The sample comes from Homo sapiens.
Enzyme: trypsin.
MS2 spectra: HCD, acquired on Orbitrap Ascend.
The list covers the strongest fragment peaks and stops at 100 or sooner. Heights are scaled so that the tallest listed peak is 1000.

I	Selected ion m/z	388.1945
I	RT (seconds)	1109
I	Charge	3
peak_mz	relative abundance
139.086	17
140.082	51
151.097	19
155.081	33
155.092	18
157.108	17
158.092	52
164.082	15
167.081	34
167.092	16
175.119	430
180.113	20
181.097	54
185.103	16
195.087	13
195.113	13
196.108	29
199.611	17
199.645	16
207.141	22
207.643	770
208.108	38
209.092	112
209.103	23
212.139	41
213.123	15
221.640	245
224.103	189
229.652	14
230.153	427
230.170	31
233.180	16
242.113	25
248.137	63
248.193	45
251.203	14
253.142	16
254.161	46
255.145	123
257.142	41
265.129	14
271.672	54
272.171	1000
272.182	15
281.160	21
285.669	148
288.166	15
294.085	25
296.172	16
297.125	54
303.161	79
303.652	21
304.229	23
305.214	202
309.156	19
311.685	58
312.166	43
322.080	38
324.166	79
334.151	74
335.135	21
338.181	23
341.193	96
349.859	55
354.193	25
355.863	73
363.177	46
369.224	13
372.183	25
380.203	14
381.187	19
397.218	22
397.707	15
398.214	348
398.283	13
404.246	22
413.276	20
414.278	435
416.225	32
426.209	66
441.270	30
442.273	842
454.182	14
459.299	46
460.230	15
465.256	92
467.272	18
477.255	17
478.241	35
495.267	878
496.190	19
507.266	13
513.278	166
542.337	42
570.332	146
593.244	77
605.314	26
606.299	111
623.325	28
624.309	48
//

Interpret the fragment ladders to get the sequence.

Precursor (3+) at m/z 388.1945: neutral mass 1161.562 Da.

The y series is read from the C-terminus and starts from water plus a proton (19.018):
y1 175.119: +156.101 = R
y2 272.171: +97.052 = P
y? 496.190: +224.019 = unidentified residues
y? 593.244: +97.054 = P
Gap from the last y ion to MH+: 569.32 = perhaps H + Q, after taking off the terminal +304.21 (order unknown)

b-ion series, N-terminus onward, starting at 1.007 (a proton):
b1 442.273: +441.266 = H with the terminal +304.21
b2 570.332: +128.059 = Q

These steps get as far as [TMTpro]-HQP{224.019}PR, leaving the gaps open.

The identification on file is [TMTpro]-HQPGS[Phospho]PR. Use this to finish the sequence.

The gap of 224.019 is GS[Phospho], calculated 224.020.
The whole peptide comes to 1161.562 Da, against 1161.562 measured.

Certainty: high, 99%
Marked peaks:
y(2)	272.171
y(5)-H3PO4	495.267
b(1)	442.273
a(1)	414.278
y(1)	175.119
y(4)-H3PO4	398.214
b(1)^2	221.640
intact tag	305.214
b(2)^2	285.669
b(2)	570.332
y(2)-NH3	255.145
y(3)-H3PO4	341.193
y(5)	593.244
y(5)-H3PO4^2	248.137
y(5)^2	297.125
y(1)-NH3	158.092
y(2)-H2O	254.161
y(6)-H3PO4^2	312.166
a(2)	542.337
int. PGS[Phospho]	322.080
int. PG	155.081
y(6)-H3PO4	623.325
b(4)-NH3^2	354.193
b(5)-H3PO4^2	397.218
y(4)	496.190
y(4)-H3PO4^2	199.611
y(1)-H2O	157.108